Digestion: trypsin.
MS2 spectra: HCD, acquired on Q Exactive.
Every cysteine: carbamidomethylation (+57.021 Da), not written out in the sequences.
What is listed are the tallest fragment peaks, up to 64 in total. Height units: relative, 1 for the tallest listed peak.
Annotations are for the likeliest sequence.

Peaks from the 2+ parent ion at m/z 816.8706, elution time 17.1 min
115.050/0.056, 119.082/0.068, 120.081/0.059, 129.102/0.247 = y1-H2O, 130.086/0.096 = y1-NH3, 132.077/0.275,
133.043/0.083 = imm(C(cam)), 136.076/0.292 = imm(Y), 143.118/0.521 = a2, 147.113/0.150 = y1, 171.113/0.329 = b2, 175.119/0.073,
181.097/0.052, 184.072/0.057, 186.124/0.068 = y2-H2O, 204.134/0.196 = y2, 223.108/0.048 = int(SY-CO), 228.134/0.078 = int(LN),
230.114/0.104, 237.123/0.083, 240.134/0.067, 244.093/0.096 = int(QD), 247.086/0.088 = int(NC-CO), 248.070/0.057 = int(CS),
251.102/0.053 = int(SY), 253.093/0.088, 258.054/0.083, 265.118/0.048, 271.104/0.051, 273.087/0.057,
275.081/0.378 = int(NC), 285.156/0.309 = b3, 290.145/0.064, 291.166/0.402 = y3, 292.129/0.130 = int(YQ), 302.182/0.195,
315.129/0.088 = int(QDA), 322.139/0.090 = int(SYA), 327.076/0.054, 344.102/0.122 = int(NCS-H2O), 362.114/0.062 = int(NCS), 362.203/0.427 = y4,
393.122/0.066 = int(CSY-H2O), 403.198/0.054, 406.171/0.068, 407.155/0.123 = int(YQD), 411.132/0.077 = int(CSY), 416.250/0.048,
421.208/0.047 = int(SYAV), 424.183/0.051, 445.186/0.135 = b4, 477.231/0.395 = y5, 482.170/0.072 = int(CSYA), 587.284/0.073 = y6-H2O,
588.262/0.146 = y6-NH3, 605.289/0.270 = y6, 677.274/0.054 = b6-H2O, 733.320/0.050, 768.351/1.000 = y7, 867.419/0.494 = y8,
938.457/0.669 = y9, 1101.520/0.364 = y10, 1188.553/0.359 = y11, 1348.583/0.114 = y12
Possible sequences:
* GLNCSYAVYQDASGK (very high, 99%)
Modifications: only the fixed ones
Elemental formula: C69H105N19O25S
Calculated monoisotopic mass: 1631.7250 Da
Precursor mass error: +1.0 ppm
Intensity explained: 83%
Bonds covered: 13 of 14
Stretches of unproven order: G1-L2